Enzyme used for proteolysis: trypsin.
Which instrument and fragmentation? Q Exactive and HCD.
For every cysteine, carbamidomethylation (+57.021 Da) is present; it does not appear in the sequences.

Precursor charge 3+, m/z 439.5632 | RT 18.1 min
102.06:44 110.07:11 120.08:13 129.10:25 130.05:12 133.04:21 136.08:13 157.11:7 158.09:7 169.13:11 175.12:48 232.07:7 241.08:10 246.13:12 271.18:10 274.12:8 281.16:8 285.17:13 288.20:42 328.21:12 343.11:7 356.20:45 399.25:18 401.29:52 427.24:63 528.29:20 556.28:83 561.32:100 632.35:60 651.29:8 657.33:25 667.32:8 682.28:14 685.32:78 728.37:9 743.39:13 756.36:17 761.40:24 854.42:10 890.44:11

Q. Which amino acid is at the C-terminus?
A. That is arginine (R).

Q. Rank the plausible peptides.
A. RQAAEEACILR
Chance of being right: 99%

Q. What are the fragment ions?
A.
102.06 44 E immonium
110.07 11 ?
120.08 13 ?
129.10 25 ?
130.05 12 ?
133.04 21 C(cam) immonium
136.08 13 ?
157.11 7 y1-H2O
158.09 7 y1-NH3
169.13 11 ?
175.12 48 y1
232.07 7 internal AC
241.08 10 ?
246.13 12 internal CI-CO
271.18 10 y2-NH3
274.12 8 internal CI
281.16 8 y4^2
285.17 13 b2
288.20 42 y2
328.21 12 a3
343.11 7 ?
356.20 45 b3
399.25 18 a4
401.29 52 y3
427.24 63 b4
528.29 20 a5
556.28 83 b5
561.32 100 y4
632.35 60 y5
651.29 8 ?
657.33 25 a6
667.32 8 b6-H2O
682.28 14 ?
685.32 78 b6
728.37 9 a7
743.39 13 y6-H2O
756.36 17 b7
761.40 24 y6
854.42 10 ?
890.44 11 y7

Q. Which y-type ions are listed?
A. y1, y2, y3, y4, y5, y6 and y7.

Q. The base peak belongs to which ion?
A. Identity of m/z 561.32: y4 - the last 4 residues (CILR), charge 1+.

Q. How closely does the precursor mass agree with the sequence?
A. Against the calculated m/z of 439.5628, the error is +0.8 ppm.

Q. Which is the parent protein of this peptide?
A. C-type lectin domain family 14 member A (CLEC14A, Q86T13), residues 47 to 57.